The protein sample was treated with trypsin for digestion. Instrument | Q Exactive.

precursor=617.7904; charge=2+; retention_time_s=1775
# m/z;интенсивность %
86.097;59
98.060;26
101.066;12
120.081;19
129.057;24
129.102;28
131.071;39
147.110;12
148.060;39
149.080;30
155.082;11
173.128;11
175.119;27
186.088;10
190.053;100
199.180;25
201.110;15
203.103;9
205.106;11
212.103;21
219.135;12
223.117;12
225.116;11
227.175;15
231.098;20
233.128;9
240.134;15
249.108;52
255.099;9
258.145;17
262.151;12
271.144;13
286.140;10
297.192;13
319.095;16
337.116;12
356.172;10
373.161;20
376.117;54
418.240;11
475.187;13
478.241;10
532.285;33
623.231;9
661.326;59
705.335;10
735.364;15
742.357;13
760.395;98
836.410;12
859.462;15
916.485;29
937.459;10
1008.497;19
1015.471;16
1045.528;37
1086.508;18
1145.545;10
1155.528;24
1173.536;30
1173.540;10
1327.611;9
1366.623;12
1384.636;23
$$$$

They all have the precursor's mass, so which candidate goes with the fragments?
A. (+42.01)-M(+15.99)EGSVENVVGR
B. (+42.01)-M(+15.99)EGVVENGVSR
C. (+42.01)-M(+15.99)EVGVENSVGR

B, (+42.01)-M(+15.99)EGVVENGVSR. Matched ions (b and y): 7 for A, 13 for B and 10 for C.

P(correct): 0.99
Fragment ions: y(1)+ 175.119; y(2)+ 262.151; y(4)+ 418.240; y(5)+ 532.285; y(6)+ 661.326; y(7)+ 760.395; y(8)+ 859.462; y(9)+ 916.485; y(10)+ 1045.528; b(1)+ 190.053; b(2)+ 319.095; b(3)+ 376.117; b(4)+ 475.187; b(2)-CH4SO+ 255.099; EGV internal 286.140
Further peaks fit a co-eluting peptide: LLATTSGDTTVR, 2+, precursor 617.84. Ions: b(2)+ 227.175; y(7)+ 735.364; y(8)+ 836.410; y(9)+ 937.459; y(10)+ 1008.497